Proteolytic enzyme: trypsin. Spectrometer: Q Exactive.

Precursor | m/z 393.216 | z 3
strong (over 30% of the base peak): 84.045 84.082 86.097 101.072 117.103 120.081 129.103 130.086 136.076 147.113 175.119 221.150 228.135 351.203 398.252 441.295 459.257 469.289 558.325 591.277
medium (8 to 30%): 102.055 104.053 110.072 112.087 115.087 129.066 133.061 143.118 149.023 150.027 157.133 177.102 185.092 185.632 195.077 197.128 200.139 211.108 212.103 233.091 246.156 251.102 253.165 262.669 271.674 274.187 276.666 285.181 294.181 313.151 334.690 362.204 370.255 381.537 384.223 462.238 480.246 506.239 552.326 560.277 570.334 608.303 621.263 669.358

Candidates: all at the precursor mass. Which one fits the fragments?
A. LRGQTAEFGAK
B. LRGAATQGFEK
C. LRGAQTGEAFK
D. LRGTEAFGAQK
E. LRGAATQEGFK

E

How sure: 0.99
Interpreted peaks: 86.097 imm L/I | 129.103 y1-H2O+ | 84.045 imm E-H2O | 120.081 imm F | 147.113 y1+ | 84.082 imm K-NH3 | 469.289 b5+ | 130.086 y1-NH3+ | 101.072 imm Q | 351.203 y3+ | 398.252 b4+ | 441.295 a5+ | 591.277 y5-NH3+ | 480.246 y4+ | 552.326 b6-H2O+ | 102.055 imm E | 370.255 a4+ | 462.238 y4-H2O+ | 608.303 y5+ | 276.666 b6-H2O++ | 570.334 b6+ | 294.181 y2+ | 112.087 imm R-NH3 | 253.165 b2-NH3+